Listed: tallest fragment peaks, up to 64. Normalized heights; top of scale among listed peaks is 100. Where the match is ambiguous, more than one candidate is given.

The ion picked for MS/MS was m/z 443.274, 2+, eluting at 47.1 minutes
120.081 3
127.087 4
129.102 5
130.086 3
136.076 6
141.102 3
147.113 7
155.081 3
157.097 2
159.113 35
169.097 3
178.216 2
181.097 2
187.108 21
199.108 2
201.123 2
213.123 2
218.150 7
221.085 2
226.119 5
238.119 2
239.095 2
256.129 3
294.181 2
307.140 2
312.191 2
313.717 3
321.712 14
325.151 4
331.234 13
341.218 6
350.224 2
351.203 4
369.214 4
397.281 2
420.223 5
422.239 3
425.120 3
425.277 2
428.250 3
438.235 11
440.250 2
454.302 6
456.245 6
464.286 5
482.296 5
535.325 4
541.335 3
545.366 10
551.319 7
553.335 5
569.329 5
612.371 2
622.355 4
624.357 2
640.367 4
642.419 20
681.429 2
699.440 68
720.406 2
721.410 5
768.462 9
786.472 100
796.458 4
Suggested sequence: VSGPTLLAK (99%)
Molecular formula: C40H72N10O12 | Bonds covered: 7 of 8 | From protein: Trans-3-hydroxy-L-proline dehydratase (L3HYPDH, Q96EM0)
Peaks accounted for: y1 = 147.113; y2 = 218.150; y3 = 331.234; y5 = 545.366; y6 = 642.419; y6 2+ = 321.712; y7 = 699.440; y7 2+ = 350.224; y8 = 786.472; b2 = 187.108; y1-H2O = 129.102; y1-NH3 = 130.086; y2-NH3 = 201.123; y7-H2O = 681.429; y7-H2O 2+ = 341.218; y8-H2O = 768.462; b2-H2O = 169.097; b3-H2O = 226.119; a2 = 159.113; internal GP-CO = 127.087; internal GP = 155.081; internal PT-H2O = 181.097; internal PT = 199.108; internal GPT-H2O = 238.119; internal GPT = 256.129; internal PTL-H2O = 294.181; internal PTL = 312.191; internal GPTL = 369.214; internal PTLL = 425.277

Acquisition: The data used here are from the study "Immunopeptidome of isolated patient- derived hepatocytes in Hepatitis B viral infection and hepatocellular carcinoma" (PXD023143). This sample is of Homo sapiens origin. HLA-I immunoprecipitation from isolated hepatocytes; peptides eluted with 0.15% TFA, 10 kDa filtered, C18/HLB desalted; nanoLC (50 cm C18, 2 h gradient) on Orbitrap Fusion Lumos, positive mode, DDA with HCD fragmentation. Sample conditions: extract: HLA-I bound peptides (immunoprecipitation). Prep note: protease digestion skipped. Spectra were recorded on Orbitrap Fusion Lumos using HCD fragmentation.